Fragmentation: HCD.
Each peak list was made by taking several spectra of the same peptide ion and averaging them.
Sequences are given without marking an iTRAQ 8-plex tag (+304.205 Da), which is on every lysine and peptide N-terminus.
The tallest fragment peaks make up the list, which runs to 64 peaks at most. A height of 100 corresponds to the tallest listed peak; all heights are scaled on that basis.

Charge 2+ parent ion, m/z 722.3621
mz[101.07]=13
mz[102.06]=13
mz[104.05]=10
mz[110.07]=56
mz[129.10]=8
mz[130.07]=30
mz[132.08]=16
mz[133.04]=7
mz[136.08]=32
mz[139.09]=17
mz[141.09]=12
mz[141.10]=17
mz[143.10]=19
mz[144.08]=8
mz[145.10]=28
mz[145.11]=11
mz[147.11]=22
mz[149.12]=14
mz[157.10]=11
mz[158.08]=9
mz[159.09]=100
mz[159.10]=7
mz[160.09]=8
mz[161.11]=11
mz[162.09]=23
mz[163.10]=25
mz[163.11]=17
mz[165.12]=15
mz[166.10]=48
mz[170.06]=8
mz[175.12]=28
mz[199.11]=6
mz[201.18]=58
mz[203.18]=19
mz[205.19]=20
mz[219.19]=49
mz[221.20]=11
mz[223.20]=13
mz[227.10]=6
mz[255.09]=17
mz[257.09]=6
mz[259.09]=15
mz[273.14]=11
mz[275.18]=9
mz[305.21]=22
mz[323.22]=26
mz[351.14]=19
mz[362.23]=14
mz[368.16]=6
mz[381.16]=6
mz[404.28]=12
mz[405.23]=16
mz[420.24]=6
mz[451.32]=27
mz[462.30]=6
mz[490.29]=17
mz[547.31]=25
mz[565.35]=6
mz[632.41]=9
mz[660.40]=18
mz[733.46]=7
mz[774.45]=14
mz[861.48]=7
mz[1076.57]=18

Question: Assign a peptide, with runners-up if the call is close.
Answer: GQGINSTNWY (near certain)

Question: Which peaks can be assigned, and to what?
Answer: 159.09 W immonium; 136.08 Y immonium; 547.31 b3+; 305.21 intact tag; 1076.57 b8+; 660.40 b4+; 490.29 b2+; 774.45 b5+; 362.23 b1+; 101.07 Q immonium; 632.41 a4+; 861.48 b6+; 462.30 a2+; 368.16 y2+

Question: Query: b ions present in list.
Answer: b1, b2, b3, b4, b5, b6 and b8.

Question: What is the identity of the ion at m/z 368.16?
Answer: The peak at m/z 368.16 comes from y2+, that is, the last 2 residues (WY), charge 1+.

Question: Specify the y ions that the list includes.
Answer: y2.